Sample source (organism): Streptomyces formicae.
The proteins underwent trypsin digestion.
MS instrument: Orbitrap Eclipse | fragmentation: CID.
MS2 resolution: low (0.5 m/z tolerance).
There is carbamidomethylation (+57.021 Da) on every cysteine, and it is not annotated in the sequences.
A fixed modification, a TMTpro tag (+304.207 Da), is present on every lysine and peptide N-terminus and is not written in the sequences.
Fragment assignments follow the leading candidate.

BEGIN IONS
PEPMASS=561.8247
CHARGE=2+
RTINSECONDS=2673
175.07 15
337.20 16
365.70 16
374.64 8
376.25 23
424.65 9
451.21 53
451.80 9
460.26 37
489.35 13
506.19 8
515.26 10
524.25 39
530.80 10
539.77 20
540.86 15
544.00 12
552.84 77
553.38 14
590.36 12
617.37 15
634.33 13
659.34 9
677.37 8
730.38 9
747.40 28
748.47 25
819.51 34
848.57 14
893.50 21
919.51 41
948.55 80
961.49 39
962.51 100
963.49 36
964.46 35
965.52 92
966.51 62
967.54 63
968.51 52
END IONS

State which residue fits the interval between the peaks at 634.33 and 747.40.
Peak-to-peak difference 113.07; matches leucine or isoleucine (L/I), residue mass 113.08.

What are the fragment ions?
175.07 = y1, 634.33 = y6, 747.40 = y7, 376.25 = b1, 489.35 = b2, 590.36 = b3, 677.37 = b4, 748.47 = b5, 819.51 = b6, 948.55 = b7, 515.26 = y5-H2O, 617.37 = y6-NH3, 659.34 = b4-H2O, 730.38 = y7-NH3 or b5-H2O, 552.84 = prec-H2O²⁺

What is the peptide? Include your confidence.
#1 ALTSAAER (99%)

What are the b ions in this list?
b1, b2, b3, b4, b5, b6 and b7.

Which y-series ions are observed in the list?
y1, y6 and y7.